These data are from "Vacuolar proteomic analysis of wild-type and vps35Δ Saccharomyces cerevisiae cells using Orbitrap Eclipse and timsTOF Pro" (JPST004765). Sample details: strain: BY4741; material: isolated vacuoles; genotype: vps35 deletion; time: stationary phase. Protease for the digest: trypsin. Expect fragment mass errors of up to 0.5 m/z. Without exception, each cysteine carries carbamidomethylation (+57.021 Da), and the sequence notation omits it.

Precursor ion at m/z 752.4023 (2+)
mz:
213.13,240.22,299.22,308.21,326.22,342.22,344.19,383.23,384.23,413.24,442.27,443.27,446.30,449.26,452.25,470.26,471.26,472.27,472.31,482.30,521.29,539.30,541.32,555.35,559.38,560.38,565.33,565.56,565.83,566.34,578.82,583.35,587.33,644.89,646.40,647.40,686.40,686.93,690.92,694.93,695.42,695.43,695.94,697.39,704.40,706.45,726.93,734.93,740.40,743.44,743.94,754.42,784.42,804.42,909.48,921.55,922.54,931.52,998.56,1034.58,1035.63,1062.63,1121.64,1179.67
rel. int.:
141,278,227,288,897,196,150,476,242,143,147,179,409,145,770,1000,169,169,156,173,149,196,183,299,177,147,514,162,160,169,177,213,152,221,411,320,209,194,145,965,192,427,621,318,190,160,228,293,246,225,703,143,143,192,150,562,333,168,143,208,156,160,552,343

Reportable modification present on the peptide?
The answer is no.

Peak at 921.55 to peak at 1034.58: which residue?
Observed difference: 113.03. Matching residue: leucine or isoleucine (L/I). Residue mass: 113.08.

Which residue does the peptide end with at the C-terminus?
Lysine, i.e. K.

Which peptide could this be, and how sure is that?
DPIGSINTFIDALK, probability 99%

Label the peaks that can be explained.
- y4, 446.30
- y5, 559.38
- y6, 706.45
- y8, 921.55
- y9, 1034.58
- y10, 1121.64
- y12++, 646.40
- y13++, 694.93
- b2, 213.13
- b3, 326.22
- b4, 383.23
- b5, 470.26
- b6, 583.35
- b7, 697.39
- b3-H2O, 308.21
- b5-H2O, 452.25
- b6-H2O, 565.33
- a5, 442.27
- a6, 555.35
- precursor-H2O++, 743.44
- b5 M+1, 471.26
- y8 M+1, 922.54
- y9 M+1, 1035.63

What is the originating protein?
Killer toxin-resistance protein 5 (KRE5, P22023), residues 722 to 735.